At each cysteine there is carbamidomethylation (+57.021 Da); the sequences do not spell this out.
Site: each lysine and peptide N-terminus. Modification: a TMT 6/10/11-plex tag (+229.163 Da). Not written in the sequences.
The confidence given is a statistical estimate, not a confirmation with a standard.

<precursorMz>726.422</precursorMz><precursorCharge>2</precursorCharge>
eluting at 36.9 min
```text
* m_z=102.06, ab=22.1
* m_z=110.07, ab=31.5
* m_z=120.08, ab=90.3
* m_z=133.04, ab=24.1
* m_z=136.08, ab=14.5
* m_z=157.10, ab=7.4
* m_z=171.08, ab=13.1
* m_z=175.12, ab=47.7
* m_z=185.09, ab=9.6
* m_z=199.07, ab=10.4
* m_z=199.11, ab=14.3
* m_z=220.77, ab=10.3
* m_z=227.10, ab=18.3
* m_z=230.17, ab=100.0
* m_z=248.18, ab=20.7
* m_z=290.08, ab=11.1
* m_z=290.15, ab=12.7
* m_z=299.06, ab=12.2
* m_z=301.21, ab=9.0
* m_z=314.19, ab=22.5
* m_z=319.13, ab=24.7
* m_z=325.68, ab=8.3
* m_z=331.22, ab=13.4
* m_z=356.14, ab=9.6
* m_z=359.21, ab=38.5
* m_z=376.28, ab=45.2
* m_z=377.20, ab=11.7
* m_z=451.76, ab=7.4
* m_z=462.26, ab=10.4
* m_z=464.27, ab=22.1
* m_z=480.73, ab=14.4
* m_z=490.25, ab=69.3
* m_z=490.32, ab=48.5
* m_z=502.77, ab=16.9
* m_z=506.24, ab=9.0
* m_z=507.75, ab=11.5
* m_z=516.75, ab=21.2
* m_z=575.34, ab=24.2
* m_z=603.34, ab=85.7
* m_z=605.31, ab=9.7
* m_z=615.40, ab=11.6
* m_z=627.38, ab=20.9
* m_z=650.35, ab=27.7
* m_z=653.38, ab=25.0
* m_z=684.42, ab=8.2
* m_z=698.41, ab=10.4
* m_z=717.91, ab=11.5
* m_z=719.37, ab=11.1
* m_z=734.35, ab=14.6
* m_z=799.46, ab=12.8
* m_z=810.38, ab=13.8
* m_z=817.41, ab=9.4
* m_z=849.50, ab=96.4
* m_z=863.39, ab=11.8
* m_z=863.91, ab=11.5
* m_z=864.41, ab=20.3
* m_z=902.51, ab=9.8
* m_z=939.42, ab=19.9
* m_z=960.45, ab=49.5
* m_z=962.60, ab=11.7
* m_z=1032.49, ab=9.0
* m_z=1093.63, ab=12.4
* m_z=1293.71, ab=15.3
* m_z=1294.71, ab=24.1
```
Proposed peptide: EMLPVYNK (prob. 99%)
Modifications: only the fixed ones | Theoretical neutral mass: 1450.8260 Da | Cleavages seen: 6 of 7 | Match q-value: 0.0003 | Protein's organism: Oceanidesulfovibrio marinus | Observed mass: 1450.829 Da | Residues the ladder does not order: P4-V5
What each peak is:
```text
* m_z=102.06, ab=22.1, ann=E immonium
* m_z=110.07, ab=31.5, ann=none
* m_z=120.08, ab=90.3, ann=none
* m_z=133.04, ab=24.1, ann=none
* m_z=136.08, ab=14.5, ann=Y immonium
* m_z=157.10, ab=7.4, ann=none
* m_z=171.08, ab=13.1, ann=none
* m_z=175.12, ab=47.7, ann=none
* m_z=185.09, ab=9.6, ann=none
* m_z=199.07, ab=10.4, ann=none
* m_z=199.11, ab=14.3, ann=none
* m_z=220.77, ab=10.3, ann=none
* m_z=227.10, ab=18.3, ann=none
* m_z=230.17, ab=100.0, ann=tag ion
* m_z=248.18, ab=20.7, ann=none
* m_z=290.08, ab=11.1, ann=none
* m_z=290.15, ab=12.7, ann=none
* m_z=299.06, ab=12.2, ann=none
* m_z=301.21, ab=9.0, ann=none
* m_z=314.19, ab=22.5, ann=none
* m_z=319.13, ab=24.7, ann=none
* m_z=325.68, ab=8.3, ann=none
* m_z=331.22, ab=13.4, ann=a1
* m_z=356.14, ab=9.6, ann=none
* m_z=359.21, ab=38.5, ann=b1
* m_z=376.28, ab=45.2, ann=y1
* m_z=377.20, ab=11.7, ann=none
* m_z=451.76, ab=7.4, ann=none
* m_z=462.26, ab=10.4, ann=a2
* m_z=464.27, ab=22.1, ann=none
* m_z=480.73, ab=14.4, ann=none
* m_z=490.25, ab=69.3, ann=b2
* m_z=490.32, ab=48.5, ann=y2
* m_z=502.77, ab=16.9, ann=none
* m_z=506.24, ab=9.0, ann=none
* m_z=507.75, ab=11.5, ann=none
* m_z=516.75, ab=21.2, ann=none
* m_z=575.34, ab=24.2, ann=a3
* m_z=603.34, ab=85.7, ann=b3
* m_z=605.31, ab=9.7, ann=none
* m_z=615.40, ab=11.6, ann=none
* m_z=627.38, ab=20.9, ann=none
* m_z=650.35, ab=27.7, ann=none
* m_z=653.38, ab=25.0, ann=y3
* m_z=684.42, ab=8.2, ann=none
* m_z=698.41, ab=10.4, ann=none
* m_z=717.91, ab=11.5, ann=prec-NH3 2+
* m_z=719.37, ab=11.1, ann=none
* m_z=734.35, ab=14.6, ann=none
* m_z=799.46, ab=12.8, ann=b5
* m_z=810.38, ab=13.8, ann=none
* m_z=817.41, ab=9.4, ann=none
* m_z=849.50, ab=96.4, ann=y5
* m_z=863.39, ab=11.8, ann=none
* m_z=863.91, ab=11.5, ann=none
* m_z=864.41, ab=20.3, ann=none
* m_z=902.51, ab=9.8, ann=none
* m_z=939.42, ab=19.9, ann=none
* m_z=960.45, ab=49.5, ann=none
* m_z=962.60, ab=11.7, ann=none
* m_z=1032.49, ab=9.0, ann=none
* m_z=1093.63, ab=12.4, ann=y7
* m_z=1293.71, ab=15.3, ann=none
* m_z=1294.71, ab=24.1, ann=none
```

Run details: The sample analysed here came from Oceanidesulfovibrio marinus. Sample conditions: run type: fraction series; strain: CS1; material: cells. Peptides were produced with trypsin as the protease. The instrument in this experiment was Q Exactive Plus; ions were fragmented by HCD.